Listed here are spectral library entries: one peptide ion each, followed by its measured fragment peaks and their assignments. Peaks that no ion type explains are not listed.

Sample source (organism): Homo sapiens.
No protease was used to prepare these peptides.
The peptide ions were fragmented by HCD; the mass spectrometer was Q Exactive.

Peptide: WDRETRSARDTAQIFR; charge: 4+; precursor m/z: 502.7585
159.092 17 immonium W
175.119 18 y1
322.187 10 y2
425.206 15 b10³⁺
427.481 39 y14⁴⁺
427.732 32 y14⁴⁺+i
435.272 15 y3
458.213 8 b3
474.591 100 y12³⁺
498.255 7 precursor-H2O⁴⁺
498.502 18 precursor-NH3⁴⁺
498.753 16 precursor-NH3⁴⁺+i
525.255 13 b13³⁺
546.304 10 y4-NH3
559.262 16 a4
562.948 5 b14³⁺
582.808 10 y10²⁺
587.256 30 b4
611.971 5 b15³⁺
628.790 12 b10-NH3²⁺
634.367 6 y5
679.316 10 b11-NH3²⁺
714.832 6 b12-NH3²⁺
735.413 10 y6
778.863 5 b13-NH3²⁺
Match confidence: very strong

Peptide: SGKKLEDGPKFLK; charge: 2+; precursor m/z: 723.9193
129.102 100 y1-H2O
130.087 6 y1-NH3
147.113 15 y1
186.124 12 int GK
257.197 5 int KK
260.197 14 y2
273.156 12 b3
283.177 4 int GPK
383.240 6 b4-H2O
401.250 12 b4
407.265 15 y3
496.324 8 b5-H2O
514.335 15 b5
520.791 7 b10²⁺
585.320 10 b11-H2O²⁺
587.845 10 y10²⁺
594.325 14 b11²⁺
632.415 5 y5
643.377 10 b6
650.866 29 b12²⁺
651.892 9 y11²⁺
689.434 38 y6
714.914 15 precursor-H2O²⁺
758.403 28 b7
804.462 13 y7
915.492 5 y8-H2O
933.502 21 y8
1028.583 5 y9-H2O
1040.576 7 b10
1046.587 35 y9
1174.682 19 y10
1187.642 6 b11
1300.730 6 b12
Match confidence: very strong

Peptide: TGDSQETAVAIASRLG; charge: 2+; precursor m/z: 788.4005
159.077 13 b2
216.097 13 int SQ
231.097 19 int ET
274.103 22 b3
343.125 8 b4-H2O
345.140 7 int SQE
361.136 10 b4
432.256 25 y4
471.185 11 b5-H2O
489.196 11 b5
503.294 79 y5
600.226 7 b6-H2O
616.379 33 y6
618.240 9 b6
687.414 100 y7
701.266 7 b7-H2O
719.277 6 b7
772.306 15 b8-H2O
786.482 64 y8
790.320 7 b8
857.517 50 y9
958.567 69 y10
1069.598 6 y11-H2O
1087.612 54 y11
1215.665 15 y12
1302.707 6 y13
Match confidence: very strong

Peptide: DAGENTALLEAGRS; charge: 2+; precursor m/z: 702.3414
102.055 57 immonium E
159.076 48 a2
187.072 58 b2
244.095 55 b3
390.209 54 y4
519.250 84 y5
632.335 85 y6
745.412 100 y7
816.451 97 y8
917.491 49 y9
1031.534 42 y10
Match confidence: very strong